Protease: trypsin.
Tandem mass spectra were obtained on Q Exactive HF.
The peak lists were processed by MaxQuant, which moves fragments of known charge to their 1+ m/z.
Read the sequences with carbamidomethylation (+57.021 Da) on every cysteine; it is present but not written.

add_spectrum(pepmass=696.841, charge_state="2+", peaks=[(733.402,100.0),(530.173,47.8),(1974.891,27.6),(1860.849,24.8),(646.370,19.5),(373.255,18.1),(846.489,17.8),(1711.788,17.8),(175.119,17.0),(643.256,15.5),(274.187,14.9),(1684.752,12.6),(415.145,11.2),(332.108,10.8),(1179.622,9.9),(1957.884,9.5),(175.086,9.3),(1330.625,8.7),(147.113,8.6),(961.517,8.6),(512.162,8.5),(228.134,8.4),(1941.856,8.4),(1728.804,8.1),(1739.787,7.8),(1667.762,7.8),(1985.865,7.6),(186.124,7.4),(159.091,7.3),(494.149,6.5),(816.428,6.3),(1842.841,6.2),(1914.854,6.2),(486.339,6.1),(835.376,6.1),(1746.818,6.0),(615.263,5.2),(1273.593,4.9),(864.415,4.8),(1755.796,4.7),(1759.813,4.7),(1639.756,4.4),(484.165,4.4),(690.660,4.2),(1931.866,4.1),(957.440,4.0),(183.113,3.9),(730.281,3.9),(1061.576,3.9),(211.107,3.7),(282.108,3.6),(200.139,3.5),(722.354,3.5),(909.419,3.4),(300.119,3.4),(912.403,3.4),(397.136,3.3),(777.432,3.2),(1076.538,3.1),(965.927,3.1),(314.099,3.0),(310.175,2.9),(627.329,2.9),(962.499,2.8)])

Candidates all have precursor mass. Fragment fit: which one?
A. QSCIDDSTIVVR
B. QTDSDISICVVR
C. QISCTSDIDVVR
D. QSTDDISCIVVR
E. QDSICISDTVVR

D

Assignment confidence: confident, 99%
Matched peaks: 733.402 y6, 530.173 b5-17, 646.370 y5, 373.255 y3, 846.489 y7, 175.119 y1, 643.256 b6-17, 274.187 y2, 415.145 b4-17, 332.108 int TDD, 961.517 y8, 486.339 y4, 730.281 b7-17, 300.119 b3-17, 1076.538 y9, 314.099 int TDD-18